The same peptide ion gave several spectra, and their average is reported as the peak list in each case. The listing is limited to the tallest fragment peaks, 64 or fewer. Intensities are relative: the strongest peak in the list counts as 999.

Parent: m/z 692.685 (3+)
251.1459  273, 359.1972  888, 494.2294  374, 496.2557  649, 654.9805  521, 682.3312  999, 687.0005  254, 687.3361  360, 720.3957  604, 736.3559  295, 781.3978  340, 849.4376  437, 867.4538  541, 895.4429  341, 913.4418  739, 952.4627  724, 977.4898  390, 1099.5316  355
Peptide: LHNELLEQFGNVWHPSR (prob. 0.99)
Mods: none | Calculated mass: 2075.0337 Da | Share of listed intensity explained: 91% | Bond coverage: 12 of 16 | Stretches of unproven order: N3-E4, P15-R17
Assigned peaks: y_5 at 682.3312; y_3 at 359.1972; y_15++ at 913.4418; y_8 at 952.4627; y_4 at 496.2557; b_6 at 720.3957; y_16+++ at 654.9805; b_7 at 849.4376; b_8 at 977.4898; b_4 at 494.2294; precursor-NH3+++ iso1 at 687.3361; y_9 at 1099.5316; y_7 at 895.4429; y_6 at 781.3978; b_2 at 251.1459; precursor-NH3+++ at 687.0005

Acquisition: The sample analysed here came from Zea mays. Fragmented using CID.